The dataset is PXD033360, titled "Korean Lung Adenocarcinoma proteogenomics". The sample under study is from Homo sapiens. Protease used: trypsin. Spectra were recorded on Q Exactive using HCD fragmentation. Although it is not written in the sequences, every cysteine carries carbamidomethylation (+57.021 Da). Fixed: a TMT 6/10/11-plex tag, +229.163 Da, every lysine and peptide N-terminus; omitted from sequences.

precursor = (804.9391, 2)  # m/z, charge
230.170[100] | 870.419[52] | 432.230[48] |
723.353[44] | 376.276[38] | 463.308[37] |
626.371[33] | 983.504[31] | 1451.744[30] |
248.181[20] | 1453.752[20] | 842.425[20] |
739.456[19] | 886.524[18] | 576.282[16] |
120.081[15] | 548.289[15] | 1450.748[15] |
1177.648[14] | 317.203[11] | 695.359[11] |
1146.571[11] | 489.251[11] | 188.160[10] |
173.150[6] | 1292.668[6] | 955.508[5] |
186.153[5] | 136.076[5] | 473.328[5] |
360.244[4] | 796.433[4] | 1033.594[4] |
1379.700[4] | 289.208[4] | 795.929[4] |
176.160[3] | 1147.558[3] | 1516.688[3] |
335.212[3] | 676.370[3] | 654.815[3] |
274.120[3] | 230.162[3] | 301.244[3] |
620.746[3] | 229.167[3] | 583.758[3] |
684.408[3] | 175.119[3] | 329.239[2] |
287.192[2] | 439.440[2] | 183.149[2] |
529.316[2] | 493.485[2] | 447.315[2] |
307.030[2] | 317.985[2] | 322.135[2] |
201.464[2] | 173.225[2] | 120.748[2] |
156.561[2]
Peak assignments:
| m/z | ion |
|---|---|
| 376.276 | y1 +K |
| 463.308 | y2 +S |
| 626.371 | y3 +Y |
| 739.456 | y4 +L |
| 886.524 | y5 +F |
| 1033.594 | y6 +F |
| 1177.648 | y8 +GS |
| 1292.668 | y9 +D |
| 317.203 | b1 +S |
| 432.230 | b2 +D |
| 489.251 | b3 +G |
| 576.282 | b4 +S |
| 723.353 | b5 +F |
| 870.419 | b6 +F |
| 983.504 | b7 +L |
| 1146.571 | b8 +Y |
| 289.208 | a1 |
| 548.289 | a4 |
| 695.359 | a5 |
| 842.425 | a6 |
| 955.508 | a7 |
| 795.929 | prec-H2O²⁺ |
| 120.081 | immonium F |
| 136.076 | immonium Y |
| 230.170 | whole tag |
| 796.433 | prec-H2O²⁺ iso1 |
ID: SDGSFFLYSK
Probability correct: 99%
Modified residues: only the fixed ones; Elemental formula: C70[13C]8H115N13[15N]2O21; Precursor error: +2.2 ppm; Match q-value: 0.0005; Measured neutral mass: 1607.864 Da; Cleavage: one end was not made by the enzyme